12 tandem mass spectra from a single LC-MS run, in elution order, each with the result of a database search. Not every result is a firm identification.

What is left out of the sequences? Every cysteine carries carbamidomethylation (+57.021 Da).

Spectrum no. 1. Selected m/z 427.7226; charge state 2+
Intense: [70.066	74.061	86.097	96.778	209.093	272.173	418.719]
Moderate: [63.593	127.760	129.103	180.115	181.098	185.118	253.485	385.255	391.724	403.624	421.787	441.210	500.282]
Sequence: QPEDLPR (prob. 65%); or none of these (prob. 35%)
What each peak is:
70.066 → imm(P)
86.097 → imm(L/I)
209.093 → b2-NH3
272.173 → y2
385.255 → y3
418.719 → prec-H2O++
500.282 → y4

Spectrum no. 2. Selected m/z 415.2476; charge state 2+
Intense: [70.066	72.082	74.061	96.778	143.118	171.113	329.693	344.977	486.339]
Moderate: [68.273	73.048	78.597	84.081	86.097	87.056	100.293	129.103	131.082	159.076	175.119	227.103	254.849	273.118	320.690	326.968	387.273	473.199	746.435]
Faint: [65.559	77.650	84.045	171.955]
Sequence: TGNAVVLR (prob. 80%); or none of these (prob. 20%)
What each peak is:
72.082 → imm(V)
74.061 → a1
86.097 → imm(L/I)
87.056 → imm(N)
131.082 → a2
159.076 → b2
175.119 → y1
273.118 → b3
387.273 → y3
486.339 → y4

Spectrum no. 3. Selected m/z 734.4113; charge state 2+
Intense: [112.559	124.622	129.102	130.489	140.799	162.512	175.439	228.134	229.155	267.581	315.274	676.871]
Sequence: LNLENTKNPSKLP (prob. 50%); or none of these (prob. 50%)
What each peak is:
228.134 → b2
229.155 → y2
676.871 → b12++

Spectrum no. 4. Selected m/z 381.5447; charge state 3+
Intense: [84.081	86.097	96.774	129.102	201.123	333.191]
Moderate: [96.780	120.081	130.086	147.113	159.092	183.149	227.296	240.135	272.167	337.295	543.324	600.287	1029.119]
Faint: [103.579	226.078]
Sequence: no reliable match

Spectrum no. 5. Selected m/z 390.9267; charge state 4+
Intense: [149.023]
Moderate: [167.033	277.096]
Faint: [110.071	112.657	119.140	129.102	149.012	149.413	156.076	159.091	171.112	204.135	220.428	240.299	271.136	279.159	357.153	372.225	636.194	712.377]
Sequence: no peptide assigned

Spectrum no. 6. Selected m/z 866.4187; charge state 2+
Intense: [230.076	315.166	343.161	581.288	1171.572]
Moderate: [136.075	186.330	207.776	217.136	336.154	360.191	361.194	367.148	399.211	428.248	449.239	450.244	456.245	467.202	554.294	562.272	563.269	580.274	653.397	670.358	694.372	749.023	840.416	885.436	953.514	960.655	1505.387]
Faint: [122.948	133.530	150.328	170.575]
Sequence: not identified

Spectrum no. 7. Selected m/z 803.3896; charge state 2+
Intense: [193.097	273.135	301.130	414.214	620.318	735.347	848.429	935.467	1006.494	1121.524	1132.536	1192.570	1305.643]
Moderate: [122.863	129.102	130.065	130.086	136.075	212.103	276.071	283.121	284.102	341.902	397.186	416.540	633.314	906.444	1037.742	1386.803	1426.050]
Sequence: unassigned

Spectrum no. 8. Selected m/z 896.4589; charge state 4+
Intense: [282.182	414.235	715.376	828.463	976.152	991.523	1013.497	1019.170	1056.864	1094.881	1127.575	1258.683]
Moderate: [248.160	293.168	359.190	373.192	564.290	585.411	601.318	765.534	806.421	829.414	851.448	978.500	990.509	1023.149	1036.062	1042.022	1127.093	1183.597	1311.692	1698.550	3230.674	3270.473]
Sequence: not identified
Several fragments fit a peptide of similar m/z: SSAILEPGM[Oxidation]VVTVEPGIYIPETGGVR [z=3] - b4 359.190, b6 601.318, y7 715.376, y8 828.463, y9 991.523, y12 1258.683

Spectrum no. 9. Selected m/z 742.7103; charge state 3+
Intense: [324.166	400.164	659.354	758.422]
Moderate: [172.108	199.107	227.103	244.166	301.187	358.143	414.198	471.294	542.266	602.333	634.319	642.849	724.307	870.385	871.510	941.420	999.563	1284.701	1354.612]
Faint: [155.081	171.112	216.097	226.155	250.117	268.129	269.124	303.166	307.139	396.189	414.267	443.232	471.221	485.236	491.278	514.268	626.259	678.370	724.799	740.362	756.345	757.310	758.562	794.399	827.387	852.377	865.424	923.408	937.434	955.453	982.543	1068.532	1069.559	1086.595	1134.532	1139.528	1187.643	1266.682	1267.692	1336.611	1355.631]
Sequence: unidentified

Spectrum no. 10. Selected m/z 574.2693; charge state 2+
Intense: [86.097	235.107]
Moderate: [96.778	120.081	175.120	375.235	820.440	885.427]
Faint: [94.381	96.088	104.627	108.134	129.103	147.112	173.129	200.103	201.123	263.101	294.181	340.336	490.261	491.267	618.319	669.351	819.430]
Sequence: DFSEFLDFK (prob. 70%); or none of these (prob. 30%)
What each peak is:
86.097 → imm(L/I)
120.081 → imm(F)
147.112 → y1
235.107 → a2
263.101 → b2
294.181 → y2
669.351 → y5
885.427 → y7

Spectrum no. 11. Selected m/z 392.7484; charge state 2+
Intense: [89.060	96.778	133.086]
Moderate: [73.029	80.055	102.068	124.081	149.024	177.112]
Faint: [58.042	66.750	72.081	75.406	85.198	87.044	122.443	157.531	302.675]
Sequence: no reliable match

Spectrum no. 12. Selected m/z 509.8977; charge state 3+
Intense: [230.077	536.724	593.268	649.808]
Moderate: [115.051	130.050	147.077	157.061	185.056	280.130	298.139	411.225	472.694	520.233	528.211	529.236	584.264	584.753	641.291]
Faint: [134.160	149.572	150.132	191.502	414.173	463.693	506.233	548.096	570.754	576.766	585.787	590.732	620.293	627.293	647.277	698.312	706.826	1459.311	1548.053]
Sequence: no peptide assigned

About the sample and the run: The study covers Escherichia coli and Bacillus subtilis subsp. subtilis 6051-HGW. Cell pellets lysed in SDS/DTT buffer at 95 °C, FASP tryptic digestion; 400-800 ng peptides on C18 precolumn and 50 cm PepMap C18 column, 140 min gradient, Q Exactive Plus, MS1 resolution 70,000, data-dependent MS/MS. The sample: strain: ATCC 6051; material: cells; medium: Bacillus minimal medium with glucose; treatment: glucose-2-13C labeling; dose: 0% 13C2 glucose (natural abundance). Digested with trypsin. The fragmentation method was HCD, and the measurements were made on Q Exactive Plus.